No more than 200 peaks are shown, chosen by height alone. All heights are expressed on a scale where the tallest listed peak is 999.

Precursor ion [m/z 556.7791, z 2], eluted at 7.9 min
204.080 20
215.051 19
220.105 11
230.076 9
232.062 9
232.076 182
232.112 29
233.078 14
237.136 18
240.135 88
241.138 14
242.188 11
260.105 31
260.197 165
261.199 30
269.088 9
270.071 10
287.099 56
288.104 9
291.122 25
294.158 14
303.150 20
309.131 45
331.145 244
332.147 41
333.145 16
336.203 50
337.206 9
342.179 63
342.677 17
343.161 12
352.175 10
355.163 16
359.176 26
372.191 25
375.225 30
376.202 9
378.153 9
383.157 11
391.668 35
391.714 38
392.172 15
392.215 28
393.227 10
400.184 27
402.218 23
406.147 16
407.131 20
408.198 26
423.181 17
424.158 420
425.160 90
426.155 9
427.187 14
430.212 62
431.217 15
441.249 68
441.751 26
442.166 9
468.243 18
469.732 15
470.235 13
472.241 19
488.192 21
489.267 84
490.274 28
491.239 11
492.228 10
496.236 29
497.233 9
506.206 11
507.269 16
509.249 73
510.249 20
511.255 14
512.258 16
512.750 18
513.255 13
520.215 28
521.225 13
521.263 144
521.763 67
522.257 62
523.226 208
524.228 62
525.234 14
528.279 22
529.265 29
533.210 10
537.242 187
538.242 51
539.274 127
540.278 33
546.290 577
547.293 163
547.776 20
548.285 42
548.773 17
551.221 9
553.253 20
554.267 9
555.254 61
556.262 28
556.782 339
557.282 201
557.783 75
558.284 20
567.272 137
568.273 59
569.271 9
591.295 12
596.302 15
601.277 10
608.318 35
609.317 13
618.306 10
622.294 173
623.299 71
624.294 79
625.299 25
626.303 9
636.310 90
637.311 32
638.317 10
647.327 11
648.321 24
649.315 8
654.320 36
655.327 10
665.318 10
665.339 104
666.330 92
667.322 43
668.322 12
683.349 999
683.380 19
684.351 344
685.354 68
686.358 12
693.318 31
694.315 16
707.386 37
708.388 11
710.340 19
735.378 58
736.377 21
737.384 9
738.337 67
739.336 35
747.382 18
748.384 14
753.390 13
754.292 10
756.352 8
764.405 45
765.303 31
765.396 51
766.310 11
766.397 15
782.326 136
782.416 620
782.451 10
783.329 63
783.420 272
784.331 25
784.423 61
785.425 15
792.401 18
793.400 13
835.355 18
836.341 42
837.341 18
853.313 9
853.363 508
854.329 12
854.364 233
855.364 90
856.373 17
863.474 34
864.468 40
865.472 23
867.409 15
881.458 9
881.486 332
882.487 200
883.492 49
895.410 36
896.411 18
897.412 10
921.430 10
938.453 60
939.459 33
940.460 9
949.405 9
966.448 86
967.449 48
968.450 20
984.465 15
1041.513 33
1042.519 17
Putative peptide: AC(cam)VVHGNDLK
Estimated confidence: 99%
Also possible: nothing close
Precursor error: -0.7 ppm
Backbone bonds with an ion: 9 of 9
Neutral mass: 1111.544 Da
Order not shown by the fragments: none
Fragment ions:
260.20,y(2)+
375.23,y(3)+
489.27,y(4)+
546.29,y(5)+
683.35,y(6)+
342.18,y(6)++
782.42,y(7)+
391.71,y(7)++
881.49,y(8)+
441.25,y(8)++
1041.51,y(9)+
521.26,y(9)++
232.08,b(2)+
331.15,b(3)+
430.21,b(4)+
567.27,b(5)+
624.29,b(6)+
738.34,b(7)+
853.36,b(8)+
427.19,b(8)++
966.45,b(9)+
242.19,y(2)-H2O+
472.24,y(4)-NH3+
528.28,y(5)-H2O+
529.27,y(5)-NH3+
665.34,y(6)-H2O+
764.41,y(7)-H2O+
765.40,y(7)-NH3+
863.47,y(8)-H2O+
512.26,y(9)-H2O++
512.75,y(9)-NH3++
835.36,b(8)-H2O+
836.34,b(8)-NH3+
204.08,a(2)+
303.15,a(3)+
402.22,a(4)+
539.27,a(5)+
596.30,a(6)+
710.34,a(7)+
938.45,a(9)+
547.78,p-H2O++
556.78,p++
230.08,internal ND
232.11,internal C(cam)V-CO
237.14,internal VH
260.11,internal C(cam)V
287.10,internal GND
294.16,internal VHG
309.13,internal HGN
336.20,internal VVH
343.16,internal NDL
359.18,internal C(cam)VV
393.23,internal VVHG
400.18,internal GNDL
408.20,internal VHGN
424.16,internal HGND
496.24,internal C(cam)VVH
233.08,b(2)+ iso1
261.20,y(2)+ iso1
288.10,internal GND iso1
332.15,b(3)+ iso1
337.21,internal VVH iso1
342.68,y(6)++ iso1
392.22,y(7)++ iso1
425.16,internal HGND iso1
431.22,b(4)+ iso1
441.75,y(8)++ iso1
490.27,y(4)+ iso1
513.26,y(9)-NH3++ iso1
521.76,y(9)++ iso1
540.28,a(5)+ iso1
547.29,y(5)+ iso1
557.28,p++ iso1
557.78,p++ iso2
558.28,p++ iso3
568.27,b(5)+ iso1
569.27,b(5)+ iso2
625.30,b(6)+ iso1
626.30,b(6)+ iso2
684.35,y(6)+ iso1
685.35,y(6)+ iso2
686.36,y(6)+ iso3
739.34,b(7)+ iso1
766.40,y(7)-NH3+ iso1
783.42,y(7)+ iso1
784.42,y(7)+ iso2
785.43,y(7)+ iso3
837.34,b(8)-NH3+ iso1
854.36,b(8)+ iso1
855.36,b(8)+ iso2
856.37,b(8)+ iso3
882.49,y(8)+ iso1
883.49,y(8)+ iso2
939.46,a(9)+ iso1
940.46,a(9)+ iso2
967.45,b(9)+ iso1
968.45,b(9)+ iso2
1042.52,y(9)+ iso1

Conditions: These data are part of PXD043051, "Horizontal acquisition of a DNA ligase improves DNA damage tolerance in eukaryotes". Sample species: Adineta vaga. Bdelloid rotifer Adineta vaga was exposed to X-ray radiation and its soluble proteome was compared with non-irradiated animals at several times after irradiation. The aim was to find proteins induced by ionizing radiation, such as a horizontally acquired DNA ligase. Conditions of this sample: material: whole animal soluble protein extract. Protease used: trypsin. Acquisition instrument: timsTOF Pro.